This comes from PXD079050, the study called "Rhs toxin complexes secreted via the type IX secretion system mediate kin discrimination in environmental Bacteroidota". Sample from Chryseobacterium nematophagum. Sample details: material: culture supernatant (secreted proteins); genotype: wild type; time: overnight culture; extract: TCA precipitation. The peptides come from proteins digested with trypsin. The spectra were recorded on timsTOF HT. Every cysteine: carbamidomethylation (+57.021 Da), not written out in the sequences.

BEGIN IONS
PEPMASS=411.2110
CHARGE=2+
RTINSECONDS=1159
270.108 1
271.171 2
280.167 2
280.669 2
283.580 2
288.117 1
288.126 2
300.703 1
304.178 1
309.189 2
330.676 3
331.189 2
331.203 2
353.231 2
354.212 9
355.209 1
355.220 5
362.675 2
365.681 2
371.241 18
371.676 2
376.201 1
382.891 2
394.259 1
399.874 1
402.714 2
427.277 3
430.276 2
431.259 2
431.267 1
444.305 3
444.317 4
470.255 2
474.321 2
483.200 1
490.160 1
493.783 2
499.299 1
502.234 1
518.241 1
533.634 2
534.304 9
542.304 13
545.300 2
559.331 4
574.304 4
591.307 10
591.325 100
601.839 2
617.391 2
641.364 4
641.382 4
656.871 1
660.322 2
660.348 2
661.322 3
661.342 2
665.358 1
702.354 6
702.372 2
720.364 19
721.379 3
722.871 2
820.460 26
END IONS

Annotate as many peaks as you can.
371.241 -> y(3)+, 534.304 -> y(4)+, 591.325 -> y(5)+, 720.364 -> y(6)+, 288.117 -> b(3)+, 353.231 -> y(3)-H2O+, 354.212 -> y(3)-NH3+, 574.304 -> y(5)-NH3+, 702.354 -> y(6)-H2O+, 270.108 -> b(3)-H2O+

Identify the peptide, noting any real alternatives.
TEGYPVR (very high)